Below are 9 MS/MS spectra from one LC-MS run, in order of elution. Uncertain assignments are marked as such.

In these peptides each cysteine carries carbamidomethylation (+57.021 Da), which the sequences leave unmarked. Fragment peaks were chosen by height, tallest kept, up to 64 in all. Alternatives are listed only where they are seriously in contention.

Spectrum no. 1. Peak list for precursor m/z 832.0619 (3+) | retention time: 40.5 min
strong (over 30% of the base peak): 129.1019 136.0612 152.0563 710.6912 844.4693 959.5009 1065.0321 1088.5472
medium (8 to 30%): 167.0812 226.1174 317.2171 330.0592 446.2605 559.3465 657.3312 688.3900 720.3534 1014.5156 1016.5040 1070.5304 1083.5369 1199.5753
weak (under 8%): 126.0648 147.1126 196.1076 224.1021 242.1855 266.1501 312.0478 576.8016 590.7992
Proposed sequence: KIKNENTEGS[+79.9663]PQEDGVELEGLK (95%)
Modifications: phosphorylation on S10
Elemental formula: C101H169N28O43P
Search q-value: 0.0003
Taxon: Homo sapiens
Precursor neutral mass: 2493.164 Da
Labelled peaks:
y1-H2O	129.1019
y1	147.1126
int. PQ	226.1174
b2	242.1855
y3	317.2171
y4	446.2605
y5	559.3465
b11-H3PO4 2+	590.7992
y12 2+	657.3312
y6	688.3900
y14-H3PO4 2+	720.3534
y8	844.4693
y9	959.5009
b9	1014.5156
y10-H2O	1070.5304
b10-H3PO4	1083.5369
y10	1088.5472
y11-NH3	1199.5753

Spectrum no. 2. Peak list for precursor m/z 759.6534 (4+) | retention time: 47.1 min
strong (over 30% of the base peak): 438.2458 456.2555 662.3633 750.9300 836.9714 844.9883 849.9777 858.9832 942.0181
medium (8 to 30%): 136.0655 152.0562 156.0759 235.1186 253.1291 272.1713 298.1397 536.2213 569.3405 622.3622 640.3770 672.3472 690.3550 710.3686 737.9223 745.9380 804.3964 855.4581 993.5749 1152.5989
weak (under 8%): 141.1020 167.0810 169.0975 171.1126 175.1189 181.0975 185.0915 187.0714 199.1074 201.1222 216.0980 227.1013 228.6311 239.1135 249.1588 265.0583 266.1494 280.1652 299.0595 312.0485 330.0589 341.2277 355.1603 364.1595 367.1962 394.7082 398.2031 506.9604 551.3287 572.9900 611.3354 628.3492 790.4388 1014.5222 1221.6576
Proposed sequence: ALRPPHGPPRPGALTPTPSLS[+79.9663]SQALPSPR (35%); ALRPPHGPPRPGALTPTPS[+79.9663]LSSQALPSPR (25%); ALRPPHGPPRPGALT[+79.9663]PTPSLSSQALPSPR (20%)
Taxon: Homo sapiens
Precursor neutral mass: 3034.584 Da
Labelled peaks under the best match:
int. PS-H2O	167.0810
int. TP-CO	171.1126
y1	175.1189
int. TP-H2O	181.0975
int. PS	185.0915
int. TP	199.1074
int. SL	201.1222
int. SQ	216.0980
y4 2+	228.6311
int. PH	235.1186
y2	272.1713
b3	341.2277
y4-H2O	438.2458
y4	456.2555
b15 3+	506.9604
y5-H2O	551.3287
y5	569.3405
b17 3+	572.9900
y12-H3PO4 2+	611.3354
y6-H2O	622.3622
y6	640.3770
b15-H2O 2+	750.9300
b17-H2O 2+	849.9777
y8	855.4581
b17 2+	858.9832
b19-H2O 2+	942.0181
y12-H3PO4	1221.6576

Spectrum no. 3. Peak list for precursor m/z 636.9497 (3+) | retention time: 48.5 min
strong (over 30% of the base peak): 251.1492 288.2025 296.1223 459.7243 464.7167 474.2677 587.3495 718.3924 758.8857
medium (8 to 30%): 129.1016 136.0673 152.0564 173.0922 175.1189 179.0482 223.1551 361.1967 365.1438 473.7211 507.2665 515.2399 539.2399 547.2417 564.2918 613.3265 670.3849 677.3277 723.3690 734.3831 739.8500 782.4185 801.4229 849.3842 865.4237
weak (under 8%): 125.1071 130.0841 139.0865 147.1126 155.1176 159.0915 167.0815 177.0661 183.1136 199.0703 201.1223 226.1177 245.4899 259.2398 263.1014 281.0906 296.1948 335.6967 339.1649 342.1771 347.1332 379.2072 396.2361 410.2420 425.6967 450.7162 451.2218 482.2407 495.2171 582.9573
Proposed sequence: HLQQGSES[+79.9663]PMM[+15.9949]IGELR (60%); HLQQGS[+79.9663]ESPM[+15.9949]MIGELR (20%); HLQQGS[+79.9663]ESPMM[+15.9949]IGELR (15%)
Taxon: Homo sapiens
Precursor neutral mass: 1907.827 Da
Labelled peaks under the best match:
y1	175.1189
a2	223.1551
b2	251.1492
y2	288.2025
b3-H2O	361.1967
b3	379.2072
b9-H3PO4 2+	473.7211
y4	474.2677
b4	507.2665
b10-H3PO4 2+	539.2399
b5	564.2918
y5	587.3495
y6-CH4SO	670.3849
y6	734.3831
y7-CH4SO	801.4229
b8-H3PO4	849.3842
y7	865.4237

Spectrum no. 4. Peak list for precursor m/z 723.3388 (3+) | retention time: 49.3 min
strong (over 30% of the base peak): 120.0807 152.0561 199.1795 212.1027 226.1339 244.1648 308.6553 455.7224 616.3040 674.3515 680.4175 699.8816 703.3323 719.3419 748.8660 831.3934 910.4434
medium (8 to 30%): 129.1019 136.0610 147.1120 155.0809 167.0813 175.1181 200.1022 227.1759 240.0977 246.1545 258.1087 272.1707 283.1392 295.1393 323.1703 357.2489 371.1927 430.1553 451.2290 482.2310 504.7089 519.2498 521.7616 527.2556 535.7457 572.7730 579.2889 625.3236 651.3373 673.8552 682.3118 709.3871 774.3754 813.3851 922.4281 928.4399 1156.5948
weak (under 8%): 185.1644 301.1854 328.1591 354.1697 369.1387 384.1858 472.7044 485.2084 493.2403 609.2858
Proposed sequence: LIPNATGTGTFS[+79.9663]PGASPGSEAR (85%)
Modifications: phosphorylation on S12
Elemental formula: C89H143N26O35P
Taxon: Homo sapiens
Precursor neutral mass: 2166.995 Da
Labelled peaks:
immonium F	120.0807
y1	175.1181
a2	199.1795
b2	227.1759
y2	246.1545
int. PNA	283.1392
y6 2+	308.6553
int. PNAT	384.1858
y10-H2O 2+	455.7224
y5	519.2498
y12-H3PO4 2+	572.7730
y6	616.3040
y7	703.3323
y8	774.3754
y9-H2O	813.3851
y9	831.3934
y10-H2O	910.4434
y20-H3PO4 2+	922.4281
y10	928.4399

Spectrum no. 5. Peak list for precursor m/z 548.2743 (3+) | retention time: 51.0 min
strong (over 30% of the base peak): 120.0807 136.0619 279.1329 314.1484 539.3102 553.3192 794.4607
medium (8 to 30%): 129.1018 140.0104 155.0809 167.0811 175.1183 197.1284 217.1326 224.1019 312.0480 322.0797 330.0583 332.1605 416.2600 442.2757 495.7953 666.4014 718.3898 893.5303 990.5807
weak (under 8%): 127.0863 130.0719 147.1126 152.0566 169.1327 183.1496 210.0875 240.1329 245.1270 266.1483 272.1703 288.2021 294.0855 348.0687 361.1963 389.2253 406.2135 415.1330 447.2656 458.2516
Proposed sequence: GPS[+79.9663]PFSPVQLHQLR (99%)
Modifications: phosphorylation on S3
Elemental formula: C71H112N21O22P
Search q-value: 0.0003
Taxon: Homo sapiens
Precursor neutral mass: 1641.801 Da
Labelled peaks:
immonium F	120.0807
a2	127.0863
b2	155.0809
int. PV-CO	169.1327
y1	175.1183
int. PV	197.1284
int. PF-CO	217.1326
b3-H3PO4	224.1019
int. PF	245.1270
y2	288.2021
a3	294.0855
int. PFS-H2O	314.1484
b3	322.0797
int. PFS	332.1605
y3	416.2600
y7 2+	447.2656
y8 2+	495.7953
y9 2+	539.3102
y4	553.3192
y5	666.4014
y6	794.4607
y7	893.5303
y8	990.5807

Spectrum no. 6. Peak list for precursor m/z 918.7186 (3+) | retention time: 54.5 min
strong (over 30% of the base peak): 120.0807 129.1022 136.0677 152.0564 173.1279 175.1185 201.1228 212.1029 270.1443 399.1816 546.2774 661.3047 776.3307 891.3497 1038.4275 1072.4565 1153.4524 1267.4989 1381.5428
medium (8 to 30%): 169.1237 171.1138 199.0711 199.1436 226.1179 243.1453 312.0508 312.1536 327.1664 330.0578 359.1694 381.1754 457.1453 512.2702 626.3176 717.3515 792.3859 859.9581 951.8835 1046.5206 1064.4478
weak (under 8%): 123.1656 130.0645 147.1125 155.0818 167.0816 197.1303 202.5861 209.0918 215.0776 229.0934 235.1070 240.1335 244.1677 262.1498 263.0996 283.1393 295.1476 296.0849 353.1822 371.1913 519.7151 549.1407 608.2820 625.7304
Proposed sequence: SLS[+79.9663]EINKPNFYNNDFDDDFSHR (95%)
Modifications: phosphorylation on S3
Elemental formula: C117H165N32O44P
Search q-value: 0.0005
Taxon: Homo sapiens
Precursor neutral mass: 2753.134 Da
Labelled peaks:
immonium F	120.0807
a2	173.1279
y1	175.1185
b2	201.1228
int. PN	212.1029
int. NN	229.0934
int. FS	235.1070
int. NK	243.1453
int. DF	263.0996
b3-H3PO4	270.1443
y2-NH3	295.1476
int. PNF	359.1694
b5-H3PO4	512.2702
y8 2+	519.7151
y4	546.2774
b6-H3PO4	626.3176
y5	661.3047
y6	776.3307
y7	891.3497
y15 2+	951.8835
y8	1038.4275
y17-NH3 2+	1064.4478
y9	1153.4524
y10	1267.4989
y11	1381.5428

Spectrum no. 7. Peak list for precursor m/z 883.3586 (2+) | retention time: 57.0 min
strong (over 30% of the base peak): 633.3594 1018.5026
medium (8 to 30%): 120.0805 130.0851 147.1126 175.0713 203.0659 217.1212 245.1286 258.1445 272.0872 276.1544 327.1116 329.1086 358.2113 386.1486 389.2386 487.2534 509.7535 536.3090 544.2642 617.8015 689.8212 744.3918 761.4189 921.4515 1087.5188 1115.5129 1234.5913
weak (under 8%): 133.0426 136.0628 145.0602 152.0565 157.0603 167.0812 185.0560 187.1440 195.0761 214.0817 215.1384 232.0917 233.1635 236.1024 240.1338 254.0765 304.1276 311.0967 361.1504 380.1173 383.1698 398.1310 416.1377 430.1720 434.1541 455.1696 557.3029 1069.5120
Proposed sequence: DSSGSFS[+79.9663]PCQPFLEK (99%)
Modifications: phosphorylation on S7
Elemental formula: C73H109N18O29PS
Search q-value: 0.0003
Taxon: Homo sapiens
Precursor neutral mass: 1764.703 Da
Labelled peaks:
immonium F	120.0805
y1-NH3	130.0851
immonium C(cam)	133.0426
int. SG	145.0602
y1	147.1126
a2	175.0713
b2-H2O	185.0560
b2	203.0659
int. SSG-H2O	214.0817
int. SSG	232.0917
int. PF	245.1286
y2-H2O	258.1445
b3-H2O	272.0872
y2	276.1544
b4-H2O	329.1086
int. PFL	358.2113
int. PCQ	386.1486
y3	389.2386
b5-H2O	416.1377
b5	434.1541
int. PFLE	487.2534
y8 2+	509.7535
y4	536.3090
y9-H3PO4 2+	544.2642
y10-H3PO4 2+	617.8015
y5	633.3594
y12-H3PO4 2+	689.8212
y6-NH3	744.3918
y6	761.4189
y7	921.4515
y8	1018.5026
y9-H3PO4	1087.5188
y10-H3PO4	1234.5913

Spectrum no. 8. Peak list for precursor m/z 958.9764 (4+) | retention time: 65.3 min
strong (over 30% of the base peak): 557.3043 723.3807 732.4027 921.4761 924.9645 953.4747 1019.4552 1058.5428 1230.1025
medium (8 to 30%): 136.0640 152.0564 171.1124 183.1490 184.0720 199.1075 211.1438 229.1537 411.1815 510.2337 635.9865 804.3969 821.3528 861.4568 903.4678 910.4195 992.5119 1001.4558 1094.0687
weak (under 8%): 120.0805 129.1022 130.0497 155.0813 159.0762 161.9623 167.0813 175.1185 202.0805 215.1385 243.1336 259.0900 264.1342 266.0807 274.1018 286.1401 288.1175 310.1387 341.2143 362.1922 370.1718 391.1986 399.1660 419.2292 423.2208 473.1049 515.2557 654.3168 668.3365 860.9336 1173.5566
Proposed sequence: LPPDSLGSFQQQHTALQGPLASADLGLAPTPS[+79.9663]PGLDR (90%)
Modifications: phosphorylation on S32
Elemental formula: C165H263N46O57P
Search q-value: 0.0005
Taxon: Homo sapiens
Precursor neutral mass: 3831.876 Da
Labelled peaks:
immonium F	120.0805
int. GP	155.0813
int. AS	159.0762
int. LG	171.1124
y1	175.1185
a2	183.1490
int. PT	199.1075
b2	211.1438
int. SAD	274.1018
int. DLG	286.1401
int. PPD	310.1387
y7-H3PO4 2+	362.1922
y7 2+	411.1815
b4	423.2208
y9 2+	510.2337
y5	557.3043
y7-H3PO4	723.3807
b15 2+	804.3969
y7	821.3528
b16 2+	860.9336
y9-H3PO4	921.4761
b17 2+	924.9645
b18 2+	953.4747
y10-H3PO4	992.5119
y9	1019.4552
b20 2+	1058.5428
b21 2+	1094.0687

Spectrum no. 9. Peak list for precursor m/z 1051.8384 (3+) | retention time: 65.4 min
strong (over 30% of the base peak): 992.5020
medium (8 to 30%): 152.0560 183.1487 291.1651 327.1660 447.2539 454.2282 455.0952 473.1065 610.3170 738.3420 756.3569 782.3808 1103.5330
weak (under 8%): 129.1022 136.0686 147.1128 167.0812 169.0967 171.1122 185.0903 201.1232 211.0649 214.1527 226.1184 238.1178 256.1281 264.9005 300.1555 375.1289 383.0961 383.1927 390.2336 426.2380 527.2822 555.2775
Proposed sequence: SNT[+79.9663]PTSSVPSAAVTPLNESLQPLGDYGVGSK (50%); S[+79.9663]NTPTSSVPSAAVTPLNESLQPLGDYGVGSK (15%); SNTPTSSVPSAAVT[+79.9663]PLNESLQPLGDYGVGSK (5%); SNTPTSS[+79.9663]VPSAAVTPLNESLQPLGDYGVGSK (5%)
Precursor neutral mass: 3152.493 Da
Labelled peaks under the best match:
y1-H2O	129.1022
y1	147.1128
int. PS-H2O	167.0812
int. AV	171.1122
int. PS	185.0903
int. VT	201.1232
int. QP	226.1184
int. PSA-H2O	238.1178
int. PSA	256.1281
y3	291.1651
int. PSAA	327.1660
b3	383.0961
int. PLGD	383.1927
y4	390.2336
y5	447.2539
int. PLNE	454.2282
int. PSAAVT	527.2822
y6	610.3170
b8-H3PO4	756.3569
y10	992.5020
y11-NH3	1103.5330

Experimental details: The sample originates from Homo sapiens. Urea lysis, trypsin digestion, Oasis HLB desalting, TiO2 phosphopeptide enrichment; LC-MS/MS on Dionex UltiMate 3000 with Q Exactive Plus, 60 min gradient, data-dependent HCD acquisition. Experimental condition: material: cancer cell line. Proteolysis: trypsin. Acquired on Q Exactive Plus.